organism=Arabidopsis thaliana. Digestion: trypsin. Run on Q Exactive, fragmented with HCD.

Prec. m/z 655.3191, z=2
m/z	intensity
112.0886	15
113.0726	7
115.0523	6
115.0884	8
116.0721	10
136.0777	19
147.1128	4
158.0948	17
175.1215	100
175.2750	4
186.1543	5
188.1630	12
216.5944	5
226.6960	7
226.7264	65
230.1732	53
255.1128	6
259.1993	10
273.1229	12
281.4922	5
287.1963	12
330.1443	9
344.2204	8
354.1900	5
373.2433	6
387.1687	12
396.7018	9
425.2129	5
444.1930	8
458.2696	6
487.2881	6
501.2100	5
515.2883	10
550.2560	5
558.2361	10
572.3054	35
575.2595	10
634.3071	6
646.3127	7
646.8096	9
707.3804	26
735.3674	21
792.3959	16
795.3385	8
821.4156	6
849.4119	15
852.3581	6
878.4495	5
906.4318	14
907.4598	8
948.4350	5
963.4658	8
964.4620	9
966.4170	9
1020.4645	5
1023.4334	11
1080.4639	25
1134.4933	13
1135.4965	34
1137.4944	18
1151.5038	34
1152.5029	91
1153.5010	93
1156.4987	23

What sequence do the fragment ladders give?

Precursor at m/z 655.3191 and 2+, hence neutral mass 1308.624 Da.

y fragments, read from the C-terminus, starting with one water and one proton (19.018):
y1 175.1215: +156.1037 = R
y ion 575.2595: +400.1380 = residues not identified by this step
y ion 795.3385: +220.0790 = a mass that would fit G + Y
y ion 852.3581: +57.0196 = G
y ion 966.4170: +114.0589 = tentatively N, or G + G
y ion 1023.4334: +57.0164 = G
Step from the last y ion to MH+: 286.20 = G with the terminal +229.16

b series, N-terminal residue first, counted from a proton (1.007):
b1 287.1963: +286.1890 = G with the terminal +229.16
b2 344.2204: +57.0241 = G
b ion 458.2696: +114.0492 = tentatively N, or G + G
b ion 515.2883: +57.0187 = G
b ion 572.3054: +57.0171 = G
b ion 735.3674: +163.0620 = Y
b ion 792.3959: +57.0285 = G
b ion 849.4119: +57.0160 = G
b ion 906.4318: +57.0199 = G
b ion 963.4658: +57.0340 = G
b ion 1135.4965: +172.0307 = a mass that would fit D + G
The gap from the last b ion to the whole peptide (MH+, less water) is 156.12, which corresponds to R

Sequence with mass gaps: (tmt)-GG<114.0492>GGYGGGG<172.0307>R.

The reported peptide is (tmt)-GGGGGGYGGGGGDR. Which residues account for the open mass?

Gap 114.0492 -> GG (114.043)
Gap 172.0307 -> GD (172.048)
The peptide's calculated mass is 1308.601 Da.

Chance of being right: 0.99
Annotation: y(1) = 175.1215; y(7) = 575.2595; y(9) = 795.3385; y(10) = 852.3581; y(12) = 966.4170; y(13) = 1023.4334; b(1) = 287.1963; b(2) = 344.2204; b(4) = 458.2696; b(5) = 515.2883; b(6) = 572.3054; b(7) = 735.3674; b(8) = 792.3959; b(9) = 849.4119; b(10) = 906.4318; b(11) = 963.4658; b(12) = 1020.4645; b(13) = 1135.4965; y(1)-NH3 = 158.0948; y(2)-NH3 = 273.1229; y(3)-NH3 = 330.1443; y(4)-NH3 = 387.1687; y(5)-NH3 = 444.1930; y(6)-NH3 = 501.2100; y(7)-NH3 = 558.2361; a(1) = 259.1993; a(3) = 373.2433; a(5) = 487.2881; a(7) = 707.3804; a(9) = 821.4156; a(10) = 878.4495; prec-H2O++ = 646.3127; prec-NH3++ = 646.8096; GG internal = 115.0523; imm(R-NH3) = 112.0886; imm(Y) = 136.0777; intact tag = 230.1732; b(11) isotope = 964.4620